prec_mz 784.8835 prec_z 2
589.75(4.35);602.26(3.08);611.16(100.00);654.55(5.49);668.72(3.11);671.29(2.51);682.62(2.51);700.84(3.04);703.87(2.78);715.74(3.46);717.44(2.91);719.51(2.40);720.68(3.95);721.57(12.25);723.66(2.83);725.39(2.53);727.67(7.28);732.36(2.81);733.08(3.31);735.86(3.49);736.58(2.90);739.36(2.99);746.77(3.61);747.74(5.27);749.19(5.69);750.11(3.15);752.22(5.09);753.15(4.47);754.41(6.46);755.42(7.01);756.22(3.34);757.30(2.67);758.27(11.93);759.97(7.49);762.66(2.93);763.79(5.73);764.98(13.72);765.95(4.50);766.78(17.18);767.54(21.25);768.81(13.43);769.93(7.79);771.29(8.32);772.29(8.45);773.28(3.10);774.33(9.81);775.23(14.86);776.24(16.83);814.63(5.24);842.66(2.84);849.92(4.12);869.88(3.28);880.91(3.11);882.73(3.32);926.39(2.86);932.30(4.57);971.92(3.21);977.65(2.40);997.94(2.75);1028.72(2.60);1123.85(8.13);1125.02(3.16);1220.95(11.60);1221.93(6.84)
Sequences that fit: no confident match

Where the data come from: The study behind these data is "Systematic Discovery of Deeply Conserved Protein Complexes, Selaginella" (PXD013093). This one is from Selaginella moellendorffii. Peptides were produced with trypsin as the protease. The instrument in this experiment was Orbitrap Fusion Lumos. Fragment m/z values are accurate only to about 0.5.